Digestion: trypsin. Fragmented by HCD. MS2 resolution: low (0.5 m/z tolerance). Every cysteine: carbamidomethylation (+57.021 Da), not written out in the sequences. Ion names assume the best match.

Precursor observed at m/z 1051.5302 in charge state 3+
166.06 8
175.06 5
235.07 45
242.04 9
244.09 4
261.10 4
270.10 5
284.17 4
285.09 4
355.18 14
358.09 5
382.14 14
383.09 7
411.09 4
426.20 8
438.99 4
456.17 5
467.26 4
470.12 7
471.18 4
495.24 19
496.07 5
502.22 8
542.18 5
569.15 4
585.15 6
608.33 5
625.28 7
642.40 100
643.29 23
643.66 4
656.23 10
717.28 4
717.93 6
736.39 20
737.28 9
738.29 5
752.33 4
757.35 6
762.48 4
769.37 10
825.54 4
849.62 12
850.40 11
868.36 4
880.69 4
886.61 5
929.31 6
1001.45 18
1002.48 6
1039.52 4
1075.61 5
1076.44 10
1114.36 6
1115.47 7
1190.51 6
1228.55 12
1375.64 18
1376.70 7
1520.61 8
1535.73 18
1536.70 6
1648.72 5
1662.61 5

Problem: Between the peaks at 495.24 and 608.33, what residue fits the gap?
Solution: That is a gap of 113.09, so it matches leucine or isoleucine (L/I) (residue mass 113.08).

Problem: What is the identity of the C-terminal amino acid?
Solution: That is arginine (R).

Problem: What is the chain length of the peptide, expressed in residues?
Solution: Length: 27 residues.

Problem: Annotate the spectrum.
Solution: 175.06 (y1); 235.07 (b2); 270.10 (y2-H2O); 382.14 (b3); 467.26 (a4); 495.24 (b4); 496.07 (b4 M+1); 502.22 (b13+++); 608.33 (b5); 625.28 (y6-NH3); 642.40 (y6); 643.29 (y6 M+1); 736.39 (b6); 737.28 (b6 M+1); 757.35 (y7); 849.62 (b7); 868.36 (y8-H2O); 1001.45 (y9); 1002.48 (y9 M+1); 1039.52 (y18++); 1075.61 (b9); 1076.44 (b18++); 1228.55 (y11); 1375.64 (y12); 1376.70 (y12 M+1); 1535.73 (y13); 1536.70 (y13 M+1); 1648.72 (y14)

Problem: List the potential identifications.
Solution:
1. PHFIIQIPEKDDAICFNIDEDPGTVLR | very strong, 99%

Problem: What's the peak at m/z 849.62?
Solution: m/z 849.62 is b7: the first 7 residues (PHFIIQI), charge 1+.

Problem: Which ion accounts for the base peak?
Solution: m/z 642.40 represents y6, namely the last 6 residues (PGTVLR), charge 1+.

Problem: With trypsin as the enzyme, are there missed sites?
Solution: The count is 1, after K10.